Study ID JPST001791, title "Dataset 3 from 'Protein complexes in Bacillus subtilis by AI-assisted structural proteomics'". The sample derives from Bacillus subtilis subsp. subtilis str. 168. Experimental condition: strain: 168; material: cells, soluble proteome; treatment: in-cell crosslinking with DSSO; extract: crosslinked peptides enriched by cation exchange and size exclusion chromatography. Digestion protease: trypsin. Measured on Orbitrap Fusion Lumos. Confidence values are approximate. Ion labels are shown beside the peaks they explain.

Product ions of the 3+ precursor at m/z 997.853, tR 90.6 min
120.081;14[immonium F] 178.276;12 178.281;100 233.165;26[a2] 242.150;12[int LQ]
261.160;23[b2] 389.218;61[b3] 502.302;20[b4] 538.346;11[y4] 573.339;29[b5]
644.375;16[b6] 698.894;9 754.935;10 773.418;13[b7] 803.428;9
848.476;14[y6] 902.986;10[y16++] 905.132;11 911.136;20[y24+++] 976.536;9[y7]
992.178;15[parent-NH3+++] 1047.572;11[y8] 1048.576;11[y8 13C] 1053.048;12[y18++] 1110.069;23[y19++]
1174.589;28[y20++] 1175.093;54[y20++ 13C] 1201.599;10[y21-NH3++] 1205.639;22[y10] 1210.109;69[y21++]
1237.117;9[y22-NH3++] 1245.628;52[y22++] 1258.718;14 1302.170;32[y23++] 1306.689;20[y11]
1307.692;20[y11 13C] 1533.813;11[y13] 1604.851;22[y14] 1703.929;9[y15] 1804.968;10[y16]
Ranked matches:
- FLQLAAENNWTVANLTSAAQYFHILR (near certain)
Formula: C138H207N37O38
Matched intensity: 81%
Cleavages seen: 17 of 25
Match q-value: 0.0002
Taxon: Bacillus subtilis
Order taken from the database: F1-L2, N9-W10, N14-L15, S17-A18, Y21-F22, H23-R26